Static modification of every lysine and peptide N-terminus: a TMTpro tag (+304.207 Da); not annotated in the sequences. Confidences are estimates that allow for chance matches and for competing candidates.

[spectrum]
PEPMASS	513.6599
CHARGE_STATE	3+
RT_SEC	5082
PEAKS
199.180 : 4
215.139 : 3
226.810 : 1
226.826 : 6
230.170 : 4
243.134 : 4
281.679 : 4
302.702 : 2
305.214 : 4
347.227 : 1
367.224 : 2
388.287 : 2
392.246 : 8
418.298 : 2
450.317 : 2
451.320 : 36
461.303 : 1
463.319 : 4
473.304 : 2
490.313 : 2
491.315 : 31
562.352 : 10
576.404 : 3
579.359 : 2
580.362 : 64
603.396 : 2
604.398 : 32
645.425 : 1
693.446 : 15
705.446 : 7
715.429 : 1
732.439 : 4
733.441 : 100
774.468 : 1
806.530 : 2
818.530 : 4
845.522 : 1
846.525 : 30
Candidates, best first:
#1 SVLELIEK: near certain
PTMs: only the fixed ones
Formula: C58[13C]14H125N11[15N]4O20
Calculated monoisotopic mass: 1537.9576 Da
Backbone bonds with an ion: 7 of 7
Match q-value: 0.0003
Measured neutral mass: 1537.958 Da
Labelled peaks:
451.320: y1
580.362: y2
693.446: y3
347.227: y3(2+)
806.530: y4
392.246: b1
491.315: b2
604.398: b3
733.441: b4
846.525: b5
562.352: y2-H2O
281.679: y2-H2O(2+)
473.304: b2-H2O
715.429: b4-H2O
463.319: a2
576.404: a3
705.446: a4
818.530: a5
215.139: LE-CO internal
243.134: LE internal
305.214: cleaved tag

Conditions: Protease used: trypsin. The spectra were recorded on Orbitrap Fusion Lumos.